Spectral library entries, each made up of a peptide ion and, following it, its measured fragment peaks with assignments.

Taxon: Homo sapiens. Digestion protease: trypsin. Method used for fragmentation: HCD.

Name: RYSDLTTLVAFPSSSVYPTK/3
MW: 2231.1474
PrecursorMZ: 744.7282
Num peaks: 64
110.072 6
120.081 51 imm F
129.103 4 y1-H2O
136.076 4 imm Y
147.113 6 y1
157.098 4 internal PS-CO
167.082 4 internal PS-H2O
171.113 4 internal VA
185.093 7 internal PS
191.119 3
248.161 5 y2
253.094 9
254.114 5
323.136 3
327.204 4 y3-H2O
341.147 5
345.214 41 y3
359.157 3 internal PSSS
401.199 27
410.205 26 b7-H2O^2
419.210 4 b7^2
426.247 3
430.231 3
440.215 8
458.226 6 internal PSSSV
466.747 38 b8-H2O^2
475.752 13 b8^2
483.252 24 y9^2
508.278 28 y4
522.233 14 b4
525.287 10 b9^2
556.787 5 y10^2
585.268 3
593.295 7
603.279 6
607.346 4 y5
621.290 14 internal PSSSVY
635.317 8 b5
694.379 6 y6
695.422 5
718.354 10 b6-H2O
736.365 8 b6
781.412 14 y7
793.387 7
809.418 4 a7
819.402 49 b7-H2O
837.413 51 b7
842.491 5
868.444 19 y8
906.470 4
922.502 12 a8
932.487 4 b8-H2O
947.486 6 y9-H2O
950.497 74 b8
965.497 100 y9
1021.572 8 a9
1049.566 20 b9
1092.608 13 a10
1112.565 25 y10
1120.603 48 b10
1183.603 21 y11
1239.677 13 a11
1267.672 17 b11
1282.672 6 y12
Confidence: 0.99

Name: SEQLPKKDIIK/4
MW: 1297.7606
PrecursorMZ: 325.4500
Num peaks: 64
101.072 12 imm Q
102.056 15 imm E
110.072 7
119.050 6
120.082 100
126.056 17
129.067 21
129.103 65 y1-H2O
130.087 34 y1-NH3
131.119 7
136.077 21
137.105 8
137.117 22
147.114 40 y1
154.051 13
155.128 16
171.077 13
189.088 28 a2
196.147 8
197.130 22
201.124 9
212.104 11
214.156 7
217.084 9 b2
225.100 17
226.157 20
233.166 28
240.100 26
242.151 7
258.110 7
260.198 17 y2
266.160 14
281.191 6 y7^3
284.173 13
308.163 8
332.198 7
348.690 7
350.702 11
353.188 6
355.569 13
355.899 13
356.233 16
371.204 11
373.282 8 y3
375.232 11
383.237 10
392.907 11
398.582 13
412.276 7 y7-H2O^2
421.282 58 y7^2
452.285 7
469.278 9 internal PKKD
477.825 11 y8^2
480.284 24
488.313 17 y4
533.339 7 y9-NH3^2
562.253 6
582.361 8 internal PKKDI
589.364 8
593.368 7
616.405 16 y5
695.456 12
744.503 11 y6
841.554 7 y7
Confidence: 0.99

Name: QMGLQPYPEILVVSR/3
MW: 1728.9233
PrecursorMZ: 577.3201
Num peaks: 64
101.072 8 a1
110.072 2
116.072 7
120.082 14
129.103 6
133.128 2
136.077 39 imm Y
137.117 4
143.083 6
161.093 6
167.082 2
171.114 2 internal GL
175.120 6 y1
177.104 2
185.166 8 internal LV-CO
189.088 6
199.109 11 internal PE-CO
199.182 6 internal IL-CO
213.161 5 internal LV
227.104 23 internal PE
227.177 5 internal IL
233.130 39 internal PY-CO
260.109 4 b2
261.126 4 internal PY
262.153 5 y2
279.640 9
299.173 4 internal GLQ
317.131 2 b3
328.166 2
340.188 10 internal PEI
361.223 13 y3
385.193 9
412.204 2 b4-H2O
413.189 6 b4-NH3
430.215 11 b4
447.240 7
453.275 2 internal PEIL
456.783 15 y8^2
460.291 21 y4
487.227 5
540.263 20 b5-H2O
541.251 12 b5-NH3
552.340 2 internal PEILV
558.274 43 b5
560.271 4
573.376 26 y5
634.311 2
655.328 10 b6
661.393 5
661.890 6
686.460 21 y6
711.892 4
712.406 3
717.938 5
768.938 2
800.377 2 b7-H2O
815.504 14 y7
818.381 7
894.540 2 y8-H2O
912.556 100 y8
918.586 8
925.613 2
1044.479 5 b9
1172.667 4 y10
Confidence: 0.99